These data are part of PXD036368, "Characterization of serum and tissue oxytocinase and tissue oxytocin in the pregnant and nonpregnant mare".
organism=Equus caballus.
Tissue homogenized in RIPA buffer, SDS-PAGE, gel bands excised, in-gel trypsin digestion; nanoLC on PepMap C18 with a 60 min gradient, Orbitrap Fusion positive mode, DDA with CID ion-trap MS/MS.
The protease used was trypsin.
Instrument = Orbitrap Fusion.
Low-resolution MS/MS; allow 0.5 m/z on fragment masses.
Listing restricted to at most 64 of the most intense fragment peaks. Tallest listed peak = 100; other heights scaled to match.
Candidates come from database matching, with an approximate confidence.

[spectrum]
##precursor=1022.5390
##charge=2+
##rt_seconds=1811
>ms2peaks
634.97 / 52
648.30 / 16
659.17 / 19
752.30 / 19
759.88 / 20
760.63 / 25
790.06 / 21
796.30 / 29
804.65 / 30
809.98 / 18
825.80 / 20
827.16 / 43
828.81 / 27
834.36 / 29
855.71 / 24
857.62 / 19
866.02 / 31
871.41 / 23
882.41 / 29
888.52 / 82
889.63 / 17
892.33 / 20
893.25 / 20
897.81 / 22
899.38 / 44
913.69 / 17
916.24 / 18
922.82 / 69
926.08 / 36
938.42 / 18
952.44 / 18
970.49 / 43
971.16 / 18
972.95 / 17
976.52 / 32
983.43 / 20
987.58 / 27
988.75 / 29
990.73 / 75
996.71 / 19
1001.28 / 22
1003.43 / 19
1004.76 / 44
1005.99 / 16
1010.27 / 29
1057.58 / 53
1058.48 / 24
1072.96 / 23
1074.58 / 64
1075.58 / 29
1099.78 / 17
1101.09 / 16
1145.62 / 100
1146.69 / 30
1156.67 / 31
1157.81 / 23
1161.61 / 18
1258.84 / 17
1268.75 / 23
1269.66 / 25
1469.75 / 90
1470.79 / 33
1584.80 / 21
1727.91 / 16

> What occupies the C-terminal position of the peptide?
K = lysine.

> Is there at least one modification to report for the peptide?
Yes. What should be reported: oxidation on M4.

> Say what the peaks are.
- 888.52: y8
- 987.58: y9 +V
- 1074.58: y10 +S
- 1145.62: y11 +A
- 1258.84: y12 +I
- 1469.75: y14 +PN
- 866.02: y16(2+) +M(ox)N
- 922.82: y17(2+) +L
- 899.38: b8
- 970.49: b9 +A
- 1057.58: b10 +S
- 1156.67: b11 +V
- 1727.91: b16
- 882.41: b8-NH3
- 952.44: b9-H2O
- 871.41: y8-NH3 or a8
- 889.63: y8 iso1
- 1058.48: b10 iso1
- 1075.58: y10 iso1
- 1146.69: y11 iso1
- 1157.81: b11 iso1
- 1470.79: y14 iso1

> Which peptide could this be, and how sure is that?
TVLM(ox)NPNIASVQTNEVGIK - 99%

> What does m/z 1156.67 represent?
m/z 1156.67 is identified as b11, representing the first 11 residues (TVLMNPNIASV), charge 1+.